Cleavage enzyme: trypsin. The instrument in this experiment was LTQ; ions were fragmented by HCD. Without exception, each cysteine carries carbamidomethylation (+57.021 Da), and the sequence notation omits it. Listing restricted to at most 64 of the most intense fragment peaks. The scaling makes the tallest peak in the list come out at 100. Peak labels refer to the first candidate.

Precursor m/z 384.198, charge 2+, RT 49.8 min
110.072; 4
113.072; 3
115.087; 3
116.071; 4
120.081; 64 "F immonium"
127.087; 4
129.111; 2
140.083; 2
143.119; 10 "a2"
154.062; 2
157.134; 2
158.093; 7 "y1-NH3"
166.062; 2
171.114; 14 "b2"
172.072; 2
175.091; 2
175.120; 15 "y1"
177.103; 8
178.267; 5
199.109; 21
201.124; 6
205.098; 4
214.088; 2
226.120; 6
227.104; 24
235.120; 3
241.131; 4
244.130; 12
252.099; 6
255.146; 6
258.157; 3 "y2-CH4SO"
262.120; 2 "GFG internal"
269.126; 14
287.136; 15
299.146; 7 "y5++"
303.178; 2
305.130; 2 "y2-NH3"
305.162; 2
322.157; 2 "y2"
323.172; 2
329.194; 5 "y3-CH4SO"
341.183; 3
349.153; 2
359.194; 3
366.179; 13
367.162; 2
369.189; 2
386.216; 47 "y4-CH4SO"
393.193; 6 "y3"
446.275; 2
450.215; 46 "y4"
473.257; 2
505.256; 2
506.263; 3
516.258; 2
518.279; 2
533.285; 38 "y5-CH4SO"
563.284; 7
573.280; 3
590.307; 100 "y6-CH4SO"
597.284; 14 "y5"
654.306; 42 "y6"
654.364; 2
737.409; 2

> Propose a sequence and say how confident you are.
1. LGFGAM(ox)R [almost certain, 99%]

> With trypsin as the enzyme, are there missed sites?
No missed cleavages.

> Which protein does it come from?
Probable oxidoreductase protein (RHE_CH00449, Q2KD16), residues 23 to 29.

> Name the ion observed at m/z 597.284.
m/z 597.284 is identified as y5, representing the last 5 residues (FGAMR), charge 1+.

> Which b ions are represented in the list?
b2.